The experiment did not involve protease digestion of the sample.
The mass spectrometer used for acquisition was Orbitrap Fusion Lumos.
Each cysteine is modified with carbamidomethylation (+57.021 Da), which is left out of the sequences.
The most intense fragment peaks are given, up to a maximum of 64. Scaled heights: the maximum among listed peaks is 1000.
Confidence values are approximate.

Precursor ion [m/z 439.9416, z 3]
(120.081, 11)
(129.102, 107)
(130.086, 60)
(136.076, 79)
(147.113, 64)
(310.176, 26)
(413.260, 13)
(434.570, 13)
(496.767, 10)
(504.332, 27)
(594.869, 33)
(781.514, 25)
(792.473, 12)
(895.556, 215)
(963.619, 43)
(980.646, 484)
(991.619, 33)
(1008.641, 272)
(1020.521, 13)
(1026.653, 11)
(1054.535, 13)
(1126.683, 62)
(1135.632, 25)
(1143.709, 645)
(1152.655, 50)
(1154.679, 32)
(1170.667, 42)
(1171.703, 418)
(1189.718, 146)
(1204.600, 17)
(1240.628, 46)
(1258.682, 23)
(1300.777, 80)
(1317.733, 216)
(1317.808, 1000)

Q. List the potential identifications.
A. RQKLVRNIYK
Confidence in the match: secure

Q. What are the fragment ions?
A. 129.102 is y1-H2O, 130.086 is y1-NH3, 136.076 is imm(Y), 147.113 is y1, 310.176 is y2, 413.260 is b3, 781.514 is b6, 792.473 is y6, 895.556 is b7, 980.646 is a8, 991.619 is b8-NH3, 1008.641 is b8, 1143.709 is a9, 1154.679 is b9-NH3, 1171.703 is b9, 1317.808 is p